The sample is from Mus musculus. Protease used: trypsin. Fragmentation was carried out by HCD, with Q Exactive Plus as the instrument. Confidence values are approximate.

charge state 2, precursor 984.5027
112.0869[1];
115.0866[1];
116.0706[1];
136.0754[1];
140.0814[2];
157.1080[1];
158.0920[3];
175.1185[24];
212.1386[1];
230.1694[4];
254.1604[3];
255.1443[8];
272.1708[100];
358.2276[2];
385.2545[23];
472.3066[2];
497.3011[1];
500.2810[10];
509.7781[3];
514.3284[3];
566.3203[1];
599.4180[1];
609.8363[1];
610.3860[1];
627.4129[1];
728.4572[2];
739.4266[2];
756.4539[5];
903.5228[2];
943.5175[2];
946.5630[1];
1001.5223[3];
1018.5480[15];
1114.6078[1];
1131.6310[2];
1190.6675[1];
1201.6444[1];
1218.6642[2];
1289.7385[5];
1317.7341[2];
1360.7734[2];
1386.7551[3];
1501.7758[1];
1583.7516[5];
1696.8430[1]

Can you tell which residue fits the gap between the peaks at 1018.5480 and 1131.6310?
The residue matching the gap of 113.0830 is leucine or isoleucine (L/I), residue mass 113.0841.

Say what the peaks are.
272.1708 -> y(2)+, 175.1185 -> y(1)+, 385.2545 -> y(3)+, 1018.5480 -> b(6)+, 500.2810 -> y(4)+, 255.1443 -> y(2)-NH3+, 1289.7385 -> a(9)+, 1583.7516 -> b(11)+, 756.4539 -> b(4)+, 230.1694 -> cleaved tag, 514.3284 -> b(2)+, 254.1604 -> y(2)-H2O+, 1001.5223 -> b(6)-NH3+, 158.0920 -> y(1)-NH3+, 1317.7341 -> b(9)+, 1218.6642 -> b(8)+, 1131.6310 -> b(7)+, 358.2276 -> b(1)+, 903.5228 -> b(5)+, 728.4572 -> a(4)+, 739.4266 -> b(4)-NH3+, 497.3011 -> b(2)-NH3+, 112.0869 -> Imm-R-NH3, 1696.8430 -> b(12)+, 157.1080 -> y(1)-H2O+, 627.4129 -> b(3)+, 609.8363 -> b(8)++, 610.3860 -> b(3)-NH3+, 1190.6675 -> a(8)+, 1114.6078 -> b(7)-NH3+, 566.3203 -> b(7)++, 599.4180 -> a(3)+, 1201.6444 -> b(8)-NH3+

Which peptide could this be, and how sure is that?
[+229.1629]-QRLEFDISVC[+47.9847]DLPR
Posterior probability: 0.90
Close rivals: none in contention